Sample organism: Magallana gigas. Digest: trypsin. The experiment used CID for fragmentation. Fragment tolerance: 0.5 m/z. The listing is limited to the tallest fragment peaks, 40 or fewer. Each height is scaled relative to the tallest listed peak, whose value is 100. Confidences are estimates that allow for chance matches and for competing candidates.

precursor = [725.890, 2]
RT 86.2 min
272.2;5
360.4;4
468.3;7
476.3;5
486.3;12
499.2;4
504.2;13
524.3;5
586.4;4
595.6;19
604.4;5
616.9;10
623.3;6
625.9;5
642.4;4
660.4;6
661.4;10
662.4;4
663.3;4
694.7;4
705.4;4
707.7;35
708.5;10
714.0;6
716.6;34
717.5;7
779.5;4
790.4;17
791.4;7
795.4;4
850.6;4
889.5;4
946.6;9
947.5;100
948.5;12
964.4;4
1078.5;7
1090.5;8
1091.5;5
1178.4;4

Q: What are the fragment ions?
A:
ion	m/z
y4	524.3
y5 +V	623.3
y7 +GV	779.5
y8 +A	850.6
y9 +P	947.5
y10 +M	1078.5
y12++ +TA	625.9
b5	504.2
y6-NH3	705.4
y12-H2O++	616.9
b5-H2O	486.3
a5	476.3
precursor-H2O++	716.6
y9 M+1	948.5

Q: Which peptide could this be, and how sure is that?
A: VTTAMPAGVVTFTR
Assignment confidence: very strong
Alternative assignments: none

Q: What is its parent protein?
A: poly(ADP-ribose) glycohydrolase (A0A8W8MIN1), residues 413 to 426; it is shared, with other genes numbering 2.